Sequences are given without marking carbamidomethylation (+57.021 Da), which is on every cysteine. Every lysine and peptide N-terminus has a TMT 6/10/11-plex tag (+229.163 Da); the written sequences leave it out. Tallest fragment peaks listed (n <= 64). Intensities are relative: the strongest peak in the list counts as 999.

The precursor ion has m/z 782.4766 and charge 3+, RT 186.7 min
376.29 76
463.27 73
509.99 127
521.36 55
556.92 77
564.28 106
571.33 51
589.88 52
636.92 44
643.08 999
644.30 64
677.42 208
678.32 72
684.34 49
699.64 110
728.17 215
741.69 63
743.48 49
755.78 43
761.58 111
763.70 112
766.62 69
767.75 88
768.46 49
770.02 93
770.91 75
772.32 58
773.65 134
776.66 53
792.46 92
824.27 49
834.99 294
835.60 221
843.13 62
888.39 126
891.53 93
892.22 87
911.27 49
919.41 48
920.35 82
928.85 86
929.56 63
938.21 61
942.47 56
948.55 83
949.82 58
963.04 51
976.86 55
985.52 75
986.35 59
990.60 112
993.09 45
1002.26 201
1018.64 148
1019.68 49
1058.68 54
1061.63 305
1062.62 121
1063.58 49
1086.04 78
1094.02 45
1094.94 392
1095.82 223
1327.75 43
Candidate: IEVIKAGDLGVDLTSK
Certainty: very high, 99%
Lower-ranked matches: none
Theoretical neutral mass: 2344.4186 Da
Mass error: -4.5 ppm
Explained intensity: 50%
Backbone bonds with an ion: 13 of 15
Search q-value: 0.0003
Source protein: Electron transfer flavoprotein subunit beta (Etfb, Q68FU3)
Position in protein: 206-221
Precursor neutral mass: 2344.408 Da
Assignments: 376.29 = y1 | 463.27 = y2 | 521.36 = b5^2+ | 556.92 = b6^2+ | 564.28 = y3 | 571.33 = b3 | 643.08 = b8^2+ | 677.42 = y4 | 678.32 = y4 M+1 | 684.34 = b4 | 699.64 = b9^2+ | 728.17 = b10^2+ | 768.46 = b11-H2O^2+ | 792.46 = y5 | 834.99 = b12^2+ | 888.39 = y13^2+ | 891.53 = y6 | 948.55 = y7 | 985.52 = b15^2+ | 993.09 = y15-H2O^2+ | 1002.26 = y15^2+ | 1061.63 = y8 | 1062.62 = y8 M+1

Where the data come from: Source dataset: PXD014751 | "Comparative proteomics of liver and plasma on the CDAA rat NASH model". Derived from Rattus norvegicus. Sample conditions: strain: Han Wistar (RjHan:WI); time: 12 weeks on diet; diet: CDAA and CSAA animals mixed in one TMT plex. The digesting enzyme was trypsin. The fragmentation method was CID, and the measurements were made on Orbitrap Fusion Lumos. Fragment m/z values are accurate only to about 0.5.